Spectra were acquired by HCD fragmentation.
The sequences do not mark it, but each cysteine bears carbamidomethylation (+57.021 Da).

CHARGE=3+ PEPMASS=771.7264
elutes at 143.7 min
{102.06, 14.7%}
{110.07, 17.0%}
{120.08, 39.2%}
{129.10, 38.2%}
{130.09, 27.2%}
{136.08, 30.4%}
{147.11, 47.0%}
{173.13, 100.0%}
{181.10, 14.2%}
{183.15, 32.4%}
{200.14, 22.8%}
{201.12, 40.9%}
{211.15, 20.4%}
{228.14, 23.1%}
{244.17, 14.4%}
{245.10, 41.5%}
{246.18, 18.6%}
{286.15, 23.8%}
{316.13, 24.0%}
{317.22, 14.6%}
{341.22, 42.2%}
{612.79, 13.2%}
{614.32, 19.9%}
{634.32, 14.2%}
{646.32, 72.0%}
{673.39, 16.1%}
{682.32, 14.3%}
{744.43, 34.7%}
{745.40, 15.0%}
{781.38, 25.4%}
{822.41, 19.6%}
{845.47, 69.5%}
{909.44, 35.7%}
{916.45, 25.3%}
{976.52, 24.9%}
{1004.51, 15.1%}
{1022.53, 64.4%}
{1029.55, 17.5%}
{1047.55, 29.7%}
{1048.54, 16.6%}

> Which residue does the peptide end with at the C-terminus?
K (lysine).

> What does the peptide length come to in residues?
21 amino acid residues.

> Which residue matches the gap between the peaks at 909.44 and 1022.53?
Delta = 113.09; match: leucine or isoleucine (L/I) (residue mass 113.08).

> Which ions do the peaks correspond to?
- 147.11: y1+ +K
- 246.18: y2+ +V
- 317.22: y3+ +A
- 673.39: y6+ +ENL
- 744.43: y7+ +A
- 845.47: y8+ +T
- 976.52: y9+ +M
- 1047.55: y10+ +A
- 646.32: y12++ +PM(ox)
- 201.12: b2+ +SL
- 682.32: b6+
- 781.38: b7+ +V
- 909.44: b8+ +Q
- 1022.53: b9+ +L
- 129.10: y1-H2O+
- 130.09: y1-NH3+
- 1029.55: y10-H2O+
- 614.32: y12-CH4SO++
- 1004.51: b9-H2O+
- 173.13: a2+
- 183.15: internal LP-CO
- 200.14: internal VQ-CO
- 211.15: internal LP
- 228.14: internal VQ
- 245.10: internal PM(ox)
- 316.13: internal PM(ox)A
- 341.22: internal VQL
- 102.06: Imm-E
- 110.07: Imm-H

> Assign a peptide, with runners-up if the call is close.
SLTDQHVQLPM(ox)AMTAENLAVK [0.99]

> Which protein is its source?
3-ketoacyl-CoA thiolase, mitochondrial (ACAA2, P42765), residues 151 to 171.